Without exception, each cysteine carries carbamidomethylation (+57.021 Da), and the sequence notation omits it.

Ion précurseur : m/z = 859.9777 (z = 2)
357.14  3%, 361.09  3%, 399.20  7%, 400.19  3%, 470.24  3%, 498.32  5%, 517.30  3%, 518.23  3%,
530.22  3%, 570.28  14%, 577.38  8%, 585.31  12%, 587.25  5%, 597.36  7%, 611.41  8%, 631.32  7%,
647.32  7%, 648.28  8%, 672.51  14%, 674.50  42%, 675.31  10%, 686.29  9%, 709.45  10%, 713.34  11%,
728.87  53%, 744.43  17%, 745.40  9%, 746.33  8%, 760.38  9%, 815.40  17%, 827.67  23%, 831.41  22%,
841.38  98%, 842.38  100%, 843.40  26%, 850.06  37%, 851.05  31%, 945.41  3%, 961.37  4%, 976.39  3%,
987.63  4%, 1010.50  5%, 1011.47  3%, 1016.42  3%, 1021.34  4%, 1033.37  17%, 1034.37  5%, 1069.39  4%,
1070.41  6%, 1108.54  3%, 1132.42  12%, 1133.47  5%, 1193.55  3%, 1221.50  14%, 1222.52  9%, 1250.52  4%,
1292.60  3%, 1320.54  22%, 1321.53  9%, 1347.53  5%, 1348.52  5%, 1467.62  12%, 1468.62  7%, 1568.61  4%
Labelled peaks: 399.20 is y3; 498.32 is y4; 611.41 is y5; 1010.50 is y9; 672.51 is y12^2; 709.45 is b6; 1021.34 is b9; 1108.54 is b10; 1221.50 is b11; 1320.54 is b12; 1467.62 is b13; 1568.61 is b14; 530.22 is b5-NH3; 1193.55 is a11; 1292.60 is a12; 1011.47 is y9 iso1; 1222.52 is b11 iso1; 1321.53 is b12 iso1; 1468.62 is b13 iso1
Best hit: VFEGNR[+6.0201]PTNSIVFTK[+4.0251] 0.99
Modifications: a heavy SILAC label on R6 and a SILAC label on K15
Formula: C71[13C]6H117[2H]4N21O23
Precursor mass error: +0.7 ppm
Matched intensity: 18%
Cleavages seen: 8 of 14
Source protein: Glucose-6-phosphate isomerase (GPI, P06744)
Location: 467-481
Precursor neutral mass: 1717.941 Da

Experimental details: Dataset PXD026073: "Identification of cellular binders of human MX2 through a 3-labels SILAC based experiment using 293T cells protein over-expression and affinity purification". organism=Homo sapiens. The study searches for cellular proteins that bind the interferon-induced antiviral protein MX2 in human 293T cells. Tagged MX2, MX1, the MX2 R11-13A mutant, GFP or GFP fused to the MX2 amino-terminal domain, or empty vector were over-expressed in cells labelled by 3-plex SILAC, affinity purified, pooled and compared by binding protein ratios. Sample conditions: strain: 293T; material: cell lysate; extract: streptavidin affinity purification. Cleavage enzyme: trypsin. MS instrument: LTQ Orbitrap Velos. Fragment m/z values are accurate only to about 0.5.